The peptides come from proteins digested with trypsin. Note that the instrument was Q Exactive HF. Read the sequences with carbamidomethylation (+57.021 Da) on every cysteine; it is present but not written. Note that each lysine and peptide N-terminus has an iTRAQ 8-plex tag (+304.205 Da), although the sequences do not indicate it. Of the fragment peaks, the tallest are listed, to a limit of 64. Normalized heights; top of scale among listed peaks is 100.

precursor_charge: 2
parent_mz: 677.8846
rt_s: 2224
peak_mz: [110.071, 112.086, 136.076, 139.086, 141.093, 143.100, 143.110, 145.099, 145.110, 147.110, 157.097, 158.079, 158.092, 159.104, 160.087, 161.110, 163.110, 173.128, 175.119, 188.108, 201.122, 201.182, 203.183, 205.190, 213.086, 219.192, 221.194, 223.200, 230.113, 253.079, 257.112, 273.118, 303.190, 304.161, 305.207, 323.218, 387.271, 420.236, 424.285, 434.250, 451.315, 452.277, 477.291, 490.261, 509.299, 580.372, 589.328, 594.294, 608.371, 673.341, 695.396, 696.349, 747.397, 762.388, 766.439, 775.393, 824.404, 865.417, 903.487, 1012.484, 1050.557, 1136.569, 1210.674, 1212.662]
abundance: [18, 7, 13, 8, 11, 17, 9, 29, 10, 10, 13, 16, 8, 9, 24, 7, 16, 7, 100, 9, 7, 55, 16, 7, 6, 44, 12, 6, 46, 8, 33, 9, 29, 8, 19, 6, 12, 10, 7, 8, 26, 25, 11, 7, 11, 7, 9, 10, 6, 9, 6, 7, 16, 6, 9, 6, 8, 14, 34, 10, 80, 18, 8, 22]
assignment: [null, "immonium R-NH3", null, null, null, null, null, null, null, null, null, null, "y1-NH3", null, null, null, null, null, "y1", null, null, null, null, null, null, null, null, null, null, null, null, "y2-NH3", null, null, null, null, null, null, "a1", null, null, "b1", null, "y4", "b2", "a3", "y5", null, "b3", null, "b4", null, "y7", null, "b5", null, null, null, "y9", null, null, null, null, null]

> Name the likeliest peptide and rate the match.
FGVSAVTVDR
Chance of being right: 99%

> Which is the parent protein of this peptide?
Putative PAB-dependent poly(A)-specific ribonuclease subunit PAN2 isoform X2 (C7M84_001796, A0A3R7P9Q5), residues 75 to 84.